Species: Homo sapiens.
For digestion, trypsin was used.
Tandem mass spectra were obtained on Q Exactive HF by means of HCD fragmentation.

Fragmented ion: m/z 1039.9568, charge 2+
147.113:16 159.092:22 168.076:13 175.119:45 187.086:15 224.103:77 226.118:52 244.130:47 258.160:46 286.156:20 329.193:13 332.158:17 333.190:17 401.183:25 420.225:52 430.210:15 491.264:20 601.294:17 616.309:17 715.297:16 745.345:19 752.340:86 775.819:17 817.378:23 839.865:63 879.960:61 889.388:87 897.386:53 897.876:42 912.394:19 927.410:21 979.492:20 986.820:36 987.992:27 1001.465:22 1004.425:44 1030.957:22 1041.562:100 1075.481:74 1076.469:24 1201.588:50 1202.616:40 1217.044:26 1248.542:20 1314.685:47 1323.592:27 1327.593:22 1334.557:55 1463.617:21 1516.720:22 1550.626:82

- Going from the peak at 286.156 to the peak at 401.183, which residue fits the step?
  For a gap of 115.027, the match is aspartate (D), with residue mass 115.027.

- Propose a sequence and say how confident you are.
  VWDKSESGDWHC[Carbamidomethyl]TASWK - 99%

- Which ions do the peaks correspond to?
  889.39  b(8)+
752.34  y(6)+
1550.63  y(13)+
1075.48  y(8)+
839.87  y(14)++
1334.56  y(11)+
897.39  y(15)++
420.23  y(3)+
244.13  internal DK
258.16  a(2)+
1004.43  b(9)+
401.18  b(3)+
1327.59  b(11)+
159.09  immonium W
1030.96  parent-H2O++
1463.62  y(12)+
286.16  b(2)+
491.26  y(4)+
745.35  b(6)+
616.31  b(5)+
775.82  y(13)++
333.19  y(2)+
147.11  y(1)+
430.21  internal WDK

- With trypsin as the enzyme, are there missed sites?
  Missed cleavage count: 1; located after K4.

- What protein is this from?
  Nucleoporin SEH1 (SEH1L, Q96EE3), residues 38 to 54.

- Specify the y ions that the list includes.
  y1, y2, y3, y4, y6, y8, y11, y12, y13, y14 and y15.